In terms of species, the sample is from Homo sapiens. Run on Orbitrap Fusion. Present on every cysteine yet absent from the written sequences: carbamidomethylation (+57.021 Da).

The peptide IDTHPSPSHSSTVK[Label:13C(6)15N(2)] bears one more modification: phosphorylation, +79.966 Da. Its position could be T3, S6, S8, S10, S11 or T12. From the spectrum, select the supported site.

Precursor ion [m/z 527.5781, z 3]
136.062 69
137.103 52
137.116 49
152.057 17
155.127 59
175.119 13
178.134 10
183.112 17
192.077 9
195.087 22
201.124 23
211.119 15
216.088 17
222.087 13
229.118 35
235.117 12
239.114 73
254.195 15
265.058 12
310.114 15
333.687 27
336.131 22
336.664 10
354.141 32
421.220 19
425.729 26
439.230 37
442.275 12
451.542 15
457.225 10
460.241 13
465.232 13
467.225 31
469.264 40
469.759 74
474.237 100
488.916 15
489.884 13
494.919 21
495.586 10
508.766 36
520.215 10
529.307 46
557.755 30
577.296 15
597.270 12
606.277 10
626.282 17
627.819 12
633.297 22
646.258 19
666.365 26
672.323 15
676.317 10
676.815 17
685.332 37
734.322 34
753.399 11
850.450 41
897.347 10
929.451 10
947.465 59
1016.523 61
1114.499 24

Placement on S6 fits y8^2 at 425.729, y7 at 753.399 and y8 at 850.450; placement on S8 does not. The ion evidence from b4 at 467.225, y10^2 at 557.755 and y10 at 1114.499 matches a modified S6 and not a modification on T3. Compatible with y6^2 at 333.687, y5 at 529.307 and y8 at 850.450: S6. Not compatible: S10. The modification is located at S6, i.e. IDTHPS[Phospho]PSHSSTVK[Label:13C(6)15N(2)].

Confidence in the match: 0.99
Labelled peaks: 155.13 is y1 | 254.20 is y2 | 442.28 is y4 | 529.31 is y5 | 666.37 is y6 | 333.69 is y6^2 | 753.40 is y7 | 850.45 is y8 | 425.73 is y8^2 | 1114.50 is y10 | 557.76 is y10^2 | 626.28 is y11^2 | 676.82 is y12^2 | 451.54 is y12^3 | 734.32 is y13^2 | 489.88 is y13^3 | 229.12 is b2 | 467.23 is b4 | 137.12 is y1-H2O | 460.24 is y9-H3PO4^2 | 1016.52 is y10-H3PO4 | 508.77 is y10-H3PO4^2 | 577.30 is y11-H3PO4^2 | 627.82 is y12-H3PO4^2 | 685.33 is y13-H3PO4^2 | 633.30 is b6-H3PO4 | 897.35 is b8-H2O | 201.12 is a2 | 439.23 is a4 | 494.92 is precursor-H3PO4^3 | 211.12 is internal TH-CO | 235.12 is internal HP | 239.11 is internal TH | 265.06 is internal PS[Phospho] | 336.13 is internal DTH-H2O | 354.14 is internal DTH | 597.27 is internal PSHSST